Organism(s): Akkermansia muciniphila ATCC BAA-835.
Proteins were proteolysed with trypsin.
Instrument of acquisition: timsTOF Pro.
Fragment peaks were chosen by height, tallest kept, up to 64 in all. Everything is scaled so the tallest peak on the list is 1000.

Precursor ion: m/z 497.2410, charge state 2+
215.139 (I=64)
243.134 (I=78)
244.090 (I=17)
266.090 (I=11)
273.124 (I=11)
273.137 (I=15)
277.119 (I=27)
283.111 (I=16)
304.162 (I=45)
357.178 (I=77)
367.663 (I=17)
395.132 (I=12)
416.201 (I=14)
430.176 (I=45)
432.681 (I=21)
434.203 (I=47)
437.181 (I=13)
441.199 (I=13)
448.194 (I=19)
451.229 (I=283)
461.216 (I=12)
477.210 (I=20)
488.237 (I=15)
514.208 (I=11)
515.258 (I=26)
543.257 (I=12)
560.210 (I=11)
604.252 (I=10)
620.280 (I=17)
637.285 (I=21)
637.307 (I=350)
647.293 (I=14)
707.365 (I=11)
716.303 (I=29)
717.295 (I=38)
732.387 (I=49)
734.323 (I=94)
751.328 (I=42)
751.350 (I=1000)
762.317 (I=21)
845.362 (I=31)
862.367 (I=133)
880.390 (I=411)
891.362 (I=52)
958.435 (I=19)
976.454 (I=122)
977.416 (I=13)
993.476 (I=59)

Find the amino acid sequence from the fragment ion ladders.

For precursor m/z 497.2410 and charge 2+: neutral mass 992.467 Da.

From a start of water plus a proton (19.018), the y ions read from the C-terminal end:
y2 304.162: +285.144 = possibly E + R, or V + W
y3 451.229: +147.067 = F
y4 637.307: +186.078 = W
y5 751.350: +114.043 = N
y6 880.390: +129.040 = E
Interval from the last y ion to the full peptide (MH+): 113.08 = L/I

We read the b series from the N-terminus, starting from a proton (1.007):
b2 243.134: +242.127 = possibly E + L/I, or K + N
b3 357.178: +114.044 = N
b4 543.257: +186.079 = W
Whole peptide (MH+, less water) minus the last b ion: 432.21 = unidentified residues

These singly charged ions give only part of the sequence: LENWF[285.144]. L stands for leucine or isoleucine, which have the same mass.

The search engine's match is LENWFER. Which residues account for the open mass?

Gap 285.144 -> ER (285.144)
Calculated mass 992.472 Da; observed 992.467 Da.

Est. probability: 99%
Annotation: 215.139 = a2; 243.134 = b2; 277.119 = int FE; 304.162 = y2; 357.178 = b3; 367.663 = y5-17^2+; 434.203 = y3-17; 451.229 = y3; 488.237 = prec-18^2+; 515.258 = a4; 543.257 = b4; 620.280 = y4-17; 637.307 = y4; 734.323 = y5-17; 751.350 = y5; 880.390 = y6; 993.476 = prec